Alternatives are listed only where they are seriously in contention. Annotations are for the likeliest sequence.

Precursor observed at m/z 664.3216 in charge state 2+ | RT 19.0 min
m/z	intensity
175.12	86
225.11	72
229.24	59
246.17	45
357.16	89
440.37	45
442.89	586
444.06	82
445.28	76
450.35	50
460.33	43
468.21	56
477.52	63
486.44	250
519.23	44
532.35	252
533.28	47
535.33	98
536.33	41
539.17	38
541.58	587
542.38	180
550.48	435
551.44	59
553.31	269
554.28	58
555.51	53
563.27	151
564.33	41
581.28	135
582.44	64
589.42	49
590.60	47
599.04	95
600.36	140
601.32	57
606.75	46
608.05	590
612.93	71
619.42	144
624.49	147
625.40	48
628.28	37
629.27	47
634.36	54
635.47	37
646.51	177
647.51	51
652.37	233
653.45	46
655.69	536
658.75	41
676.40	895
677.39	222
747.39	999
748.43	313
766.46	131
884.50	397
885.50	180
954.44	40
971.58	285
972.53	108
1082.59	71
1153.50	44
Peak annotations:
175.12: y1+ +R
246.17: y2+ +A
445.28: y4+ +AQ
532.35: y5+ +S
619.42: y6+ +S
676.40: y7+ +G
747.39: y8+ +A
884.50: y9+ +H
442.89: y9++
971.58: y10+ +S
486.44: y10++
550.48: y11++ +Q
608.05: y12++ +D
357.16: b3+ +IDQ
581.28: b5+ +SH
652.37: b6+ +A
954.44: b10+
1153.50: b12+ +QA
599.04: y12-H2O++
563.27: b5-H2O+
634.36: b6-H2O+
553.31: a5+
655.69: p-H2O++
533.28: y5+ iso1
582.44: b5+ iso1
653.45: b6+ iso1
677.39: y7+ iso1
748.43: y8+ iso1
885.50: y9+ iso1
972.53: y10+ iso1
Proposed sequence: IDQSHAGSSAQAR (99%)
Modifications: none
Formula: C52H86N20O21
Calculated mass: 1326.6276 Da
Bond coverage: 12 of 12
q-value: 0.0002
Observed mass: 1326.629 Da
Order not fixed by the main ion series: none

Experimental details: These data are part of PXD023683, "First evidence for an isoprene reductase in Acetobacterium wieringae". Sample details: organism: enrichment culture (Acetobacterium wieringae and Comamonas sp.); material: cells; medium: H2/bicarbonate minimal medium; treatment: no isoprene; time: 10 days. Digestion enzyme: trypsin. Instrument and fragmentation method: Orbitrap Fusion Lumos, HCD. Fragment tolerance: 0.5 m/z.